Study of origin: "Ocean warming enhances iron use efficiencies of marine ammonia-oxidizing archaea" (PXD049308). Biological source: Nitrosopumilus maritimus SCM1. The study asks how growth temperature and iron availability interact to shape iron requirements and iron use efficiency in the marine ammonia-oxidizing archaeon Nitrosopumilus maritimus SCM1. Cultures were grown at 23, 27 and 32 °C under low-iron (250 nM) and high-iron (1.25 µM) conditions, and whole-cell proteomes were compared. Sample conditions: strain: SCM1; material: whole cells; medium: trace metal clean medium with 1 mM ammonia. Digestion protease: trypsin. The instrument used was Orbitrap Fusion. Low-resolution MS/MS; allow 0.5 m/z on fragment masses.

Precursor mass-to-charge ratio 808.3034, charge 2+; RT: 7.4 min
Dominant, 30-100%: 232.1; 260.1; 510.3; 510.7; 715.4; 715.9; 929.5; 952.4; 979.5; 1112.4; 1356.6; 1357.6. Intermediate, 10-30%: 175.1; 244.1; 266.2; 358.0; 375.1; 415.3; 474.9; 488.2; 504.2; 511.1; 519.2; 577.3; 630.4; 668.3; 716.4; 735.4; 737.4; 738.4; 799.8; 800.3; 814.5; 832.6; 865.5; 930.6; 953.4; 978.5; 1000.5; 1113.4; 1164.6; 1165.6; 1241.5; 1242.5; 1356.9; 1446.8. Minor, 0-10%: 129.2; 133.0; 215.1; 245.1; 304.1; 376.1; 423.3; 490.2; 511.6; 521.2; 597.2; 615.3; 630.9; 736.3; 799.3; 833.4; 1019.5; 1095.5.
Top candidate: C(cam)VDEC(cam)SQC(cam)C(cam)IER - firm, 99%
Modified residues: carbamidomethylation on C1, carbamidomethylation on C5, carbamidomethylation on C8 and carbamidomethylation on C9
Calculated monoisotopic mass: 1614.5895 Da
Error: +1.7 ppm
Cleavages seen: 9 of 11
From protein: YkgJ family cysteine cluster protein (Nmar_0525, A9A208)
Organism: Nitrosopumilus maritimus
Observed mass: 1614.592 Da
Assigned peaks:
133.0 → a1
175.1 → y1
232.1 → a2
260.1 → b2
304.1 → y2
375.1 → b3
376.1 → b3 13C
504.2 → b4
577.3 → y4
737.4 → y5
738.4 → y5 13C
799.3 → precursor-H2O 2+
865.5 → y6
952.4 → y7
953.4 → y7 13C
1112.4 → y8
1113.4 → y8 13C
1241.5 → y9
1242.5 → y9 13C
1356.6 → y10